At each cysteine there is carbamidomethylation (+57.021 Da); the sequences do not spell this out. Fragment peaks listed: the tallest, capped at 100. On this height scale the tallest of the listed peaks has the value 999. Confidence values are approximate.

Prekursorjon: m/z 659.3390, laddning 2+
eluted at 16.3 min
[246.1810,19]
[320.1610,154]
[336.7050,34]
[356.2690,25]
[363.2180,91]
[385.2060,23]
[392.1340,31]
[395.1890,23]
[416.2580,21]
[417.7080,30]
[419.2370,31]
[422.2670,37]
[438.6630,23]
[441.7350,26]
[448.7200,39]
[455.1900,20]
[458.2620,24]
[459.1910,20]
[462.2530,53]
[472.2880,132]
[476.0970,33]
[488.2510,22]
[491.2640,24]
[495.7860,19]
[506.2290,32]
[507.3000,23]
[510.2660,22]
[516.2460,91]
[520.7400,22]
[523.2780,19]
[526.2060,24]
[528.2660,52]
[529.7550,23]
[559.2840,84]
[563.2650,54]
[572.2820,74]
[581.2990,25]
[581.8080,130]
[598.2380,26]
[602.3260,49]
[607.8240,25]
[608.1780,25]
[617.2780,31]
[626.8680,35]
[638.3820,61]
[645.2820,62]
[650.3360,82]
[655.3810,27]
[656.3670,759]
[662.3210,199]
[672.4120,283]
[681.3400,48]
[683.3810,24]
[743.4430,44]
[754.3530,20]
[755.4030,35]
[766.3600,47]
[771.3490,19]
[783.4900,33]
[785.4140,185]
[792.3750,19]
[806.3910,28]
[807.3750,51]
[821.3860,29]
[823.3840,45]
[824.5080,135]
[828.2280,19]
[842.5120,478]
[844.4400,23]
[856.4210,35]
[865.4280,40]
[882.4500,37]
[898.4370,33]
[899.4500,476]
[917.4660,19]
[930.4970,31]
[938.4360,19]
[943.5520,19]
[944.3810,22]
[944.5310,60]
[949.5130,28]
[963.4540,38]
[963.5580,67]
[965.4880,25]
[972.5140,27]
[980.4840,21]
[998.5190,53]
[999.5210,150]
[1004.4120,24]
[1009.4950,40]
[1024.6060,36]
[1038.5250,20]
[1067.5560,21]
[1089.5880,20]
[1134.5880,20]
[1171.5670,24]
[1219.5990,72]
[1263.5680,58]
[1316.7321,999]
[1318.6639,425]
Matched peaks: y2 +VK = 246.1810, y4 +TD = 462.2530, y6 +PP = 656.3670, y7 +E = 785.4140, y8 +N = 899.4500, y9 +V = 998.5190, y10^2 +Y = 581.2990, b3 +VGY = 320.1610, b4 +V = 419.2370, b6 +NE = 662.3210, b8 +PP = 856.4210, b11 +TDV = 1171.5670, y10-H2O^2 = 572.2820, b5-NH3 = 516.2460, b6-NH3 = 645.2820, p-H2O^2 = 650.3360, internal-YVNE = 506.2290
Peptide call: VGYVNEPPTDVK (99%)
Chemical formula: C59H92N14O20
Precursor error: +1.7 ppm
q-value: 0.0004
Neutral mass: 1316.663 Da
Residues whose order the peaks leave open: V1-G2, T9-D10

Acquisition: organism=Phytophthora nicotianae. Sample details: material: zoospore flagella membrane fraction; time: zoospore stage; medium: V8 liquid medium, then 2% water agar for 7 days, zoospores released in water; extract: membrane-enriched (Mem-PER), SDS-PAGE gel band in-gel tryptic digest. Digestion: trypsin. Data acquired on timsTOF Pro.